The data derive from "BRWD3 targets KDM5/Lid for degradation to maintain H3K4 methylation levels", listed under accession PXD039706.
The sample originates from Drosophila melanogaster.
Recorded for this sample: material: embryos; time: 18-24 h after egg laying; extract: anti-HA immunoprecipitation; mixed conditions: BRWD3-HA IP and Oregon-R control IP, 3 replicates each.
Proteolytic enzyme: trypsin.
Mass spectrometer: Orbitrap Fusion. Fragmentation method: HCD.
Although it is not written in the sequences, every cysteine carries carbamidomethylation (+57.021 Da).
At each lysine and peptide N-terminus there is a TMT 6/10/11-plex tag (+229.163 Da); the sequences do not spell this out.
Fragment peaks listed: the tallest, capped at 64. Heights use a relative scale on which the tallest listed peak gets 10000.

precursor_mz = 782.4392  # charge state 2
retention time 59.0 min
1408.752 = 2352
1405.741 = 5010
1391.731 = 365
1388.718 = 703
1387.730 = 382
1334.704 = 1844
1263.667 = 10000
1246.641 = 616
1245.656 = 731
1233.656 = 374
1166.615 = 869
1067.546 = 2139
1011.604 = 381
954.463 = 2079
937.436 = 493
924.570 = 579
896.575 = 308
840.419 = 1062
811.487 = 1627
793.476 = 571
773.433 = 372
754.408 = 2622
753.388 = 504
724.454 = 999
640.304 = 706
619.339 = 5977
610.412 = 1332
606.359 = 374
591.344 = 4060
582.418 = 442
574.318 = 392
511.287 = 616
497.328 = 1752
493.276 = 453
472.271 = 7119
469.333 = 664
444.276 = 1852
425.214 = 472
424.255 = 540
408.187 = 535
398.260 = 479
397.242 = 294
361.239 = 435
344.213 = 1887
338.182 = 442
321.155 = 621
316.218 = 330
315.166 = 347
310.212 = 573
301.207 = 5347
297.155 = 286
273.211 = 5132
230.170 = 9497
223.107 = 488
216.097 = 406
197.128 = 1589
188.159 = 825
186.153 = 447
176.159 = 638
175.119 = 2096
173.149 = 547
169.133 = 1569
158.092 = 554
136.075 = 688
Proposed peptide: APVINSISQSYR - firm
Modified residues: only the fixed ones; Monoisotopic mass: 1562.8619 Da; Precursor error: +1.2 ppm; Cleavages seen: 11 of 11; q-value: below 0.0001; Protein match: Glutactin (Glt, P33438); Position in protein: 460-471; Organism: Drosophila melanogaster; Neutral mass: 1562.864 Da; Order not shown by the fragments: none
Matched peaks:
175.12: y1 +R
338.18: y2 +Y
425.21: y3 +S
640.30: y5 +SQ
753.39: y6 +I
840.42: y7 +S
954.46: y8 +N
1067.55: y9 +I
1166.62: y10 +V
1263.67: y11 +P
301.21: b1 +A
398.26: b2 +P
497.33: b3 +V
610.41: b4 +I
724.45: b5 +N
811.49: b6 +S
924.57: b7 +I
1011.60: b8 +S
158.09: y1-NH3
321.16: y2-NH3
408.19: y3-NH3
937.44: y8-NH3
1245.66: y11-H2O
1246.64: y11-NH3
793.48: b6-H2O
273.21: a1
469.33: a3
582.42: a4
896.58: a7
773.43: precursor-H2O^2
169.13: internal PV-CO
197.13: internal PV
216.10: internal SQ
297.16: internal INS-H2O
310.21: internal PVI
315.17: internal INS
424.26: internal PVIN
511.29: internal PVINS
136.08: immonium Y
230.17: tag ion